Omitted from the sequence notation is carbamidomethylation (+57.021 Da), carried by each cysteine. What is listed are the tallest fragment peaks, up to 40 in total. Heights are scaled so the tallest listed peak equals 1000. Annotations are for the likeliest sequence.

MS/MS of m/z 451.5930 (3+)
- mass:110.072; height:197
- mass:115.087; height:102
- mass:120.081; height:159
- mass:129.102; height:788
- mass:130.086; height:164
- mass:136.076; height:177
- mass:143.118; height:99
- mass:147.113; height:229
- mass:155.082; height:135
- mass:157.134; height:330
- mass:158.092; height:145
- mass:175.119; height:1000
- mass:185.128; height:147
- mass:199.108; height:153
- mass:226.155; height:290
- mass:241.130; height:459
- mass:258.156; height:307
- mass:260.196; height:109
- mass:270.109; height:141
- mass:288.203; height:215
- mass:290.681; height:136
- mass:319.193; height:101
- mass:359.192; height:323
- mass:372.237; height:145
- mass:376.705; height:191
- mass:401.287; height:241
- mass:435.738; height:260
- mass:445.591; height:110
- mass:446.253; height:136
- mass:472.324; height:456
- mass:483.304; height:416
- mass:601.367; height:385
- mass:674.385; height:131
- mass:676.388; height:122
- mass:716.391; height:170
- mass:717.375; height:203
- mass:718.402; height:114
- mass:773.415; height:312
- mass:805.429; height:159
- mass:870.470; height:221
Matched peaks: y(1) (175.12), y(2) (288.20), y(3) (401.29), y(4) (472.32), y(5) (601.37), y(6) (716.39), y(7) (773.42), y(8) (870.47), y(8)²⁺ (435.74), b(2) (258.16), b(4) (483.30), b(5)²⁺ (290.68), b(6)²⁺ (319.19), b(7)²⁺ (376.71), y(1)-NH3 (158.09), b(2)-NH3 (241.13), parent-H2O³⁺ (445.59), int(PG) (155.08), int(AL-CO) (157.13), int(AL) (185.13), int(PK) (226.16), int(PGD) (270.11)
Suggested sequence: TRPKPGDEALLR
ID confidence: confident, 99%
Calculated mass: 1351.7572 Da | Error: -0.0 ppm | Cleavages seen: 9 of 11 | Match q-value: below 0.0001 | Protein match: Tetratricopeptide repeat protein (MXAN_0945, Q1DDR7) | Protein positions: 519-530 | Organism: Myxococcus xanthus | Observed mass: 1351.757 Da | Residues the ladder does not order: T1-R2, P3-K4

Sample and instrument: This sample is of Myxococcus xanthus DK 1622 origin. Sample details: strain: DK1622 derivative. Protein cleavage by trypsin. Note that the instrument was Q Exactive.